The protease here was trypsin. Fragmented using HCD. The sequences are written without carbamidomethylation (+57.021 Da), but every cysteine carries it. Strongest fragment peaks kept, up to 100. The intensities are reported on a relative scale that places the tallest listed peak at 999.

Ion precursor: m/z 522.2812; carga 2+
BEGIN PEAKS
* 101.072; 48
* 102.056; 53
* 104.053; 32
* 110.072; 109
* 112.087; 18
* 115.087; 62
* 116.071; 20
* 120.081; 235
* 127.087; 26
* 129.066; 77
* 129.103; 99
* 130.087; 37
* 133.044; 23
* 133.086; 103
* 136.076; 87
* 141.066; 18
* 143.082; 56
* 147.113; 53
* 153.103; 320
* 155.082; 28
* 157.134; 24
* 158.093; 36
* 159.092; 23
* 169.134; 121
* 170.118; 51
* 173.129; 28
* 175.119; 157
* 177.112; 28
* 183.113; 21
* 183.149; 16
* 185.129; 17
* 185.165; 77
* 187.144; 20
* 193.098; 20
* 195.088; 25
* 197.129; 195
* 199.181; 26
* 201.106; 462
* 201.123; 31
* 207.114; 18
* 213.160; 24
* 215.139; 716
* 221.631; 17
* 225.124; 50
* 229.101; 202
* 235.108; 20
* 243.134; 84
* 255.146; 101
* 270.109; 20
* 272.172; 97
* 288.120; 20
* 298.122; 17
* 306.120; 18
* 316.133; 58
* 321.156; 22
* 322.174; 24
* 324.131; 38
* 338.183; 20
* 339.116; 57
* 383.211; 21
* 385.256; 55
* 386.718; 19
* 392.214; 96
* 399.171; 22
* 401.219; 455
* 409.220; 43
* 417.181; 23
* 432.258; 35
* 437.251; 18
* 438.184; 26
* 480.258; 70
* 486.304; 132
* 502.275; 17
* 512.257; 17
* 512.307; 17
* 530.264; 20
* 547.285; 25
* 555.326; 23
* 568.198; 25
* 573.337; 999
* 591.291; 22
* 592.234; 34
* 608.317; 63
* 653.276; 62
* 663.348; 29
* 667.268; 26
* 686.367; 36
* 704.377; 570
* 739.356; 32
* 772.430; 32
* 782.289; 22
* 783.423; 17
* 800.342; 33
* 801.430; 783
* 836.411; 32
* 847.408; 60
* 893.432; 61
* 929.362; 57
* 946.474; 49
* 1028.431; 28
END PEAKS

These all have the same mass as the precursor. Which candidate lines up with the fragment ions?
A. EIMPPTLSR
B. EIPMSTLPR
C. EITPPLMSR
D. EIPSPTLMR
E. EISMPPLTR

B - EIPMSTLPR.

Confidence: 99%
Peak assignments: 102.056 [a1], 104.053 [imm. M], 112.087 [imm. R-NH3], 158.093 [y1-NH3], 175.119 [y1], 201.106 [int. PM-CO], 215.139 [a2], 225.124 [b2-H2O], 229.101 [int. PM], 243.134 [b2], 255.146 [y2-NH3], 272.172 [y2], 298.122 [int. PMS-H2O], 316.133 [int. PMS], 322.174 [b3-H2O], 385.256 [y3], 392.214 [y7-H2O^2], 401.219 [y7^2], 417.181 [int. PMST], 486.304 [y4], 530.264 [int. PMSTL], 555.326 [y5-H2O], 573.337 [y5], 686.367 [y6-H2O], 704.377 [y6], 783.423 [y7-H2O], 801.430 [y7]